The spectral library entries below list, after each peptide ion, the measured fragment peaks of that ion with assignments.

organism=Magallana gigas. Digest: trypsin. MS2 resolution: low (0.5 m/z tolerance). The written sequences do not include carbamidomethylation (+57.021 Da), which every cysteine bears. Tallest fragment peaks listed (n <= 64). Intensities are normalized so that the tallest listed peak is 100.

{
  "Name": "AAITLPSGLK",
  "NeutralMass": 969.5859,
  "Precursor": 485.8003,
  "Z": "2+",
  "x": [211.25, 244.24, 256.25, 329.28, 339.26, 343.01, 357.33, 371.09, 376.26, 383.72, 384.45, 385.34, 386.67, 414.89, 422.30, 427.25, 436.11, 442.38, 443.40, 449.99, 451.10, 452.36, 457.41, 466.53, 467.41, 468.35, 469.47, 470.38, 471.48, 472.89, 473.85, 476.09, 476.90, 478.34, 479.30, 501.32, 504.57, 505.44, 513.94, 514.88, 527.27, 563.19, 563.92, 575.94, 585.32, 586.33, 604.51, 606.80, 614.37, 618.49, 619.42, 620.50, 621.57, 628.07, 640.54, 641.45, 649.49, 650.37, 698.74, 699.49, 715.42, 716.48, 741.53, 828.51],
  "int": [8, 6, 15, 5, 5, 7, 20, 6, 19, 15, 38, 6, 5, 95, 8, 16, 19, 7, 7, 29, 11, 21, 7, 16, 10, 14, 11, 38, 6, 9, 10, 24, 66, 9, 6, 66, 10, 18, 46, 12, 5, 19, 15, 10, 35, 10, 11, 6, 36, 35, 12, 7, 9, 6, 11, 7, 59, 14, 5, 5, 100, 7, 7, 24],
  "assignment": ["", "", "b3", "a4", "b4-H2O", "", "b4", "", "", "", "", "", "", "y8^2+", "", "", "", "", "", "", "", "b5-H2O", "", "", "", "", "", "b5", "b5 isotope", "", "", "", "precursor-H2O^2+", "", "", "y5", "", "", "", "", "", "", "", "", "", "", "", "", "y6", "", "", "", "", "", "", "", "", "", "", "", "y7", "y7 isotope", "", "y8"]
}
Confidence in the match: near certain, 99%